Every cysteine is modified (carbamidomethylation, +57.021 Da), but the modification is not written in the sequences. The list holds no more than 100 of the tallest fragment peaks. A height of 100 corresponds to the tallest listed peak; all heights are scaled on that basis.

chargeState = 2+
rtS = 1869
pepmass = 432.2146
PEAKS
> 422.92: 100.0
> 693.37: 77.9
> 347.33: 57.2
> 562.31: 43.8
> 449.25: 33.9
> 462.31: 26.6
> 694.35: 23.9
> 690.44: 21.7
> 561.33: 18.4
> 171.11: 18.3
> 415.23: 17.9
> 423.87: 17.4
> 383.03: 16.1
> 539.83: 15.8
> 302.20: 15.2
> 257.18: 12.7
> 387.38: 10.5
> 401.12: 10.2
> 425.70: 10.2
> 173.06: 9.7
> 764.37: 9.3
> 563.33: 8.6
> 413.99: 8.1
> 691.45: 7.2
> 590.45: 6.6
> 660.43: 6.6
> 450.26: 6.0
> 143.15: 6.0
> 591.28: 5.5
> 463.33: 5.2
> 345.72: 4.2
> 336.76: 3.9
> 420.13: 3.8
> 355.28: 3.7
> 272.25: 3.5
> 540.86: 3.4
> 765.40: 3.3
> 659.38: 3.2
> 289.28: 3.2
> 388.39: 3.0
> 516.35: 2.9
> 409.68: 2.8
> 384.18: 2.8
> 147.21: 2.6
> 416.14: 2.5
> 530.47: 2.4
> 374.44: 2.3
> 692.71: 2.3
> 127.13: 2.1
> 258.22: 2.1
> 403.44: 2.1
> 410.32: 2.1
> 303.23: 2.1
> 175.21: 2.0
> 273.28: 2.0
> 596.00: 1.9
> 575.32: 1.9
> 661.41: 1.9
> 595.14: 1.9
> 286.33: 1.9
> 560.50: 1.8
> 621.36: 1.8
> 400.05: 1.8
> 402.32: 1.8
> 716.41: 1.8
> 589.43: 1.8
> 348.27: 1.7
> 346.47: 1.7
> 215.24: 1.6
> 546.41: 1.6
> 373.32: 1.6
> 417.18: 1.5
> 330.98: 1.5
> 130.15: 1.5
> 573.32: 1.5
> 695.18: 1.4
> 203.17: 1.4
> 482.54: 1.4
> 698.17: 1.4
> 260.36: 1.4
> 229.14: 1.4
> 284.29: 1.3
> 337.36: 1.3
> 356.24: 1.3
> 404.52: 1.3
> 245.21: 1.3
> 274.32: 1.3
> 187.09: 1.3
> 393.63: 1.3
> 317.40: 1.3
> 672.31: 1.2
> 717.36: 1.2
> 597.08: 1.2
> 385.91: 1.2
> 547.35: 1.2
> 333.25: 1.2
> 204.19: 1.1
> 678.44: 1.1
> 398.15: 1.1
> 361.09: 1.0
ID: VAMLCNR (prob. 0.99)
Formula: C34H62N12O10S2; Share of listed intensity explained: 59%; Bond coverage: 6 of 6; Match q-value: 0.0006; Residues whose order the peaks leave open: none
Fragment ions: {"precursor-H2O++": 422.92, "y5": 693.37, "y5++": 347.33, "y4": 562.31, "y3": 449.25, "y5 isotope": 694.35, "b2": 171.11, "b4": 415.23, "y6++": 383.03, "b3": 302.20, "y6": 764.37, "y4 isotope": 563.33, "y3 isotope": 450.26, "a2": 143.15, "y2-NH3": 272.25, "y6 isotope": 765.40, "y2": 289.28, "b4 isotope": 416.14, "y1": 175.21}

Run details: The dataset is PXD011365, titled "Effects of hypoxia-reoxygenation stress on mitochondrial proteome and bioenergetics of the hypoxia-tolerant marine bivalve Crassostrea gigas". Organism of origin: Magallana gigas. Conditions of this sample: material: gill mitochondria; extract: phosphoprotein-enriched mitochondrial proteins. Proteolysis was carried out with trypsin. Ions fragmented via CID. Fragment masses are of low resolution, good to about 0.5 m/z.